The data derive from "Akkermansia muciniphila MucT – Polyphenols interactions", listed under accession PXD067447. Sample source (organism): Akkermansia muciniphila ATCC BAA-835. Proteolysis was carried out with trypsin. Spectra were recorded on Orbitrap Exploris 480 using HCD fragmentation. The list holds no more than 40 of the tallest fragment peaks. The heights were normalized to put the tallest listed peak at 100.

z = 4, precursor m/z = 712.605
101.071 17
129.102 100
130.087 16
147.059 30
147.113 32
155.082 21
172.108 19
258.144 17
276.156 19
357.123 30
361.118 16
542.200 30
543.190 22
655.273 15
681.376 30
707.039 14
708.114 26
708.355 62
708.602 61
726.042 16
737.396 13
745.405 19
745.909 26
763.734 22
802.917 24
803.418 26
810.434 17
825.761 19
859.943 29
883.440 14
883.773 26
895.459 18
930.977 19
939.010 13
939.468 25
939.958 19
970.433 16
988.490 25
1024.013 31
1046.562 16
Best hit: QAC[Propionamide]ADLKADAANDQTTLAERAPFVEK
Estimated probability: 35%
Measured neutral mass: 2846.391 Da
Interpreted peaks:
  101.071 a1
  129.102 y1-18
  130.087 y1-17
  147.113 y1
  172.108 a2
  258.144 y2-18
  276.156 y2
  357.123 b3-17
  361.118 int(C[Propionamide]AD)
  542.200 b5-18
  543.190 b5-17
  681.376 y12^2
  708.355 parent-17^4
  708.602 parent-17^4 isotope
  745.405 y13^2
  745.909 y13^2 isotope
  802.917 y14^2
  803.418 y14^2 isotope
  859.943 y15^2
  883.440 y24^3
  883.773 y24^3 isotope
  895.459 y16^2
  930.977 y17^2
  970.433 b9-17
  988.490 y18^2
  1024.013 y19^2
  1046.562 y9